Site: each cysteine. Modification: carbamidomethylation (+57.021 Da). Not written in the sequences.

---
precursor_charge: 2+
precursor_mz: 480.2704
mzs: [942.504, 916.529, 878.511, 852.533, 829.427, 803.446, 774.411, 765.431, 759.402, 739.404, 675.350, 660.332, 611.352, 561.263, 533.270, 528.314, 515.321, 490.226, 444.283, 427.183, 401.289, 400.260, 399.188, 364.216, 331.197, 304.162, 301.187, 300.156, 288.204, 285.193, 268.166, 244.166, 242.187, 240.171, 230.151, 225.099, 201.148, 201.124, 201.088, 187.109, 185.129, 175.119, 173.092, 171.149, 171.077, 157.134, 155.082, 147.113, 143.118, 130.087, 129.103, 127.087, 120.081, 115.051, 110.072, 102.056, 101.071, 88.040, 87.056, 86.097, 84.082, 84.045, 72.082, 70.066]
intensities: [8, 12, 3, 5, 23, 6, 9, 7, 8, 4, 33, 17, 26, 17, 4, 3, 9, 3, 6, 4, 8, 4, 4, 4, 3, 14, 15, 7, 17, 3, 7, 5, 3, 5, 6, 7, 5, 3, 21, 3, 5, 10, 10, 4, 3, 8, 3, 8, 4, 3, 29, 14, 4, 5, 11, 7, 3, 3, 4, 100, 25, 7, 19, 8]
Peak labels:
| m/z | ion |
|---|---|
| 86.097 | imm L/I |
| 675.350 | y6 |
| 129.103 | y1-H2O |
| 611.352 | y6-CH4SO |
| 84.082 | imm K-NH3 |
| 829.427 | y7-NH3 |
| 72.082 | imm V |
| 301.187 | y3 |
| 147.113 | y1 |
| 70.066 | imm P |
| 268.166 | b2-NH3 |
| 84.045 | imm Q-NH3 |
| 244.166 | y2 |
| 400.260 | y4 |
| 130.087 | y1-NH3 |
| 285.193 | b2 |
| 528.314 | y5 |
| 101.071 | imm Q |
Peptide candidates:
#1 LK(carb)M(ox)QVGPK 50%
#2 (carb)-LKM(ox)QVGPK 40%

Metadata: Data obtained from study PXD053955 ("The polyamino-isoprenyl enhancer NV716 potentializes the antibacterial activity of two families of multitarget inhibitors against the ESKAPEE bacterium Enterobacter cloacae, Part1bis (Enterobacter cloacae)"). Biological source: Enterobacter cloacae. Sample details: strain: ATCC 23355; material: cell lysate; extract: streptavidin enrichment of click-labelled proteins. Proteolysis was carried out with trypsin. The mass spectrometer used for acquisition was Q Exactive Plus. Fragment peaks have been charge-reduced to 1+ wherever their charge could be determined.